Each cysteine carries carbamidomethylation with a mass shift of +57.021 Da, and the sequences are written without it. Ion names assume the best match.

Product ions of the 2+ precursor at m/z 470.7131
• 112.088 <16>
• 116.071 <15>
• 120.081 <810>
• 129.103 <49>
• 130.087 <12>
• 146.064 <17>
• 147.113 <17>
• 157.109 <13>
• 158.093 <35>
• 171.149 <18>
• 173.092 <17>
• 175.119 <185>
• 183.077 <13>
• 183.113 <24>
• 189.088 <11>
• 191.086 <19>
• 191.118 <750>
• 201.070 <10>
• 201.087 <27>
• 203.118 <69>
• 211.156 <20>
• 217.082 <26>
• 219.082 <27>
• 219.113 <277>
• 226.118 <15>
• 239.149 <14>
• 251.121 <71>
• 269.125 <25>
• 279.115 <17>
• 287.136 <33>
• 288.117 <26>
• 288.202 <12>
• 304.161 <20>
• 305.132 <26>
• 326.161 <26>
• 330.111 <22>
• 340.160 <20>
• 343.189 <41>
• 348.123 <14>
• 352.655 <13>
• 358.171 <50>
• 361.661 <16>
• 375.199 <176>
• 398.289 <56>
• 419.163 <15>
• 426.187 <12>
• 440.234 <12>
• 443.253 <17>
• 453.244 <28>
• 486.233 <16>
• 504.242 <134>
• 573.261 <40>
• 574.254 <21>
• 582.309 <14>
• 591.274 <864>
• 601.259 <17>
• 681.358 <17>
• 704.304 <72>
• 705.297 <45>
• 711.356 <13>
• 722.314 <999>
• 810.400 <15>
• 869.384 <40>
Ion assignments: 175.12 is y1 +R | 304.16 is y2 +E | 375.20 is y3 +A | 504.24 is y4 +E | 591.27 is y5 +S | 722.31 is y6 +M | 361.66 is y6++ | 869.38 is y7 +F | 219.11 is b2 +AF | 157.11 is y1-H2O | 158.09 is y1-NH3 | 287.14 is y2-NH3 | 358.17 is y3-NH3 | 486.23 is y4-H2O | 573.26 is y5-H2O | 704.30 is y6-H2O | 352.66 is y6-H2O++ | 426.19 is y7-H2O++ | 191.12 is a2 | 173.09 is int. EA-CO | 183.08 is int. EA-H2O | 189.09 is int. SE-CO | 191.09 is int. MS-CO | 201.07 is int. MS-H2O | 201.09 is int. EA | 217.08 is int. SE | 219.08 is int. MS | 251.12 is int. FM-CO | 279.12 is int. FM | 288.12 is int. SEA | 330.11 is int. MSE-H2O | 348.12 is int. MSE | 419.16 is int. MSEA | 112.09 is imm R-NH3 | 120.08 is imm F
ID: AFMSEAER
Probability: 99%
Modified residues: none | Elemental formula: C39H61N11O14S | Calculated monoisotopic mass: 939.4120 Da | Error: -0.4 ppm | Explained intensity: 88% | Bonds covered: 7 of 7 | Protein: Protein kinase C and casein kinase substrate in neurons protein 2 (PACSIN2, Q9UNF0)

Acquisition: This sample is of Homo sapiens origin. MS2 fragmentation method: HCD.